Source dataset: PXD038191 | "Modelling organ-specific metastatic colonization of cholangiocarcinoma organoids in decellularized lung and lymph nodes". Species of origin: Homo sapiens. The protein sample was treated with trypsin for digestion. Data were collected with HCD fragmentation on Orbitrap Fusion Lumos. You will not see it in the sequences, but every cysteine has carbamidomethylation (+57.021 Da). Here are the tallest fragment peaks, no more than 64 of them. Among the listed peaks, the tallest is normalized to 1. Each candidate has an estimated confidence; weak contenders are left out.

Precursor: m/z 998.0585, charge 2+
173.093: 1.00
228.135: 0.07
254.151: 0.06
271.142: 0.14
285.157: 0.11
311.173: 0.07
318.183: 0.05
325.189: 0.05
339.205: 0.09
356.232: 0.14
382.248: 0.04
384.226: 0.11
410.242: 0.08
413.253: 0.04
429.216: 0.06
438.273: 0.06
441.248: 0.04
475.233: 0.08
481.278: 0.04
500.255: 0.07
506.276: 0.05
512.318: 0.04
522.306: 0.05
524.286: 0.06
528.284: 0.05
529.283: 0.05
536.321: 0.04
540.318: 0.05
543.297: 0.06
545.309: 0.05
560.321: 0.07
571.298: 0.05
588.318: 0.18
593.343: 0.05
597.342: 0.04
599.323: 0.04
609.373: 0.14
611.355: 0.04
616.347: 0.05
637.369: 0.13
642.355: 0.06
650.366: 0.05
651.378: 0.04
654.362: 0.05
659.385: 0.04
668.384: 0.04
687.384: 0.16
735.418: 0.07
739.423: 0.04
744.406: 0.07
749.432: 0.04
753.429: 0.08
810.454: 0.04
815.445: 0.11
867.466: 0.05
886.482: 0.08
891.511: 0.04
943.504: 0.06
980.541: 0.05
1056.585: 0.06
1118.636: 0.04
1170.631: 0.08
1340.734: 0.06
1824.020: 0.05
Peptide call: AAQFGLVGAAGLGGLGVGGLGVPG
Assignment confidence: 99%
Modifications: none
Chemical formula: C90H147N25O26
Cleavages seen: 12 of 23
Source protein: Elastin (ELN, P15502)
Residues: 698-721
Organism: Homo sapiens
Measured neutral mass: 1994.102 Da
Order not fixed by the main ion series: A1-Q3, F4-G5, L15-G16, V17-V22, P23-G24
Assignments: y2 (173.093), int. VGA (228.135), y3-18 (254.151), b3 (271.142), int. GLGG (285.157), y4-18 (311.173), int. FGL (318.183), b5 (475.233), a6 (560.321), b6 (588.318), b7 (687.384), b8 (744.406), b9 (815.445), b10 (886.482), b11 (943.504), b12 (1056.585), b14 (1170.631), b16 (1340.734)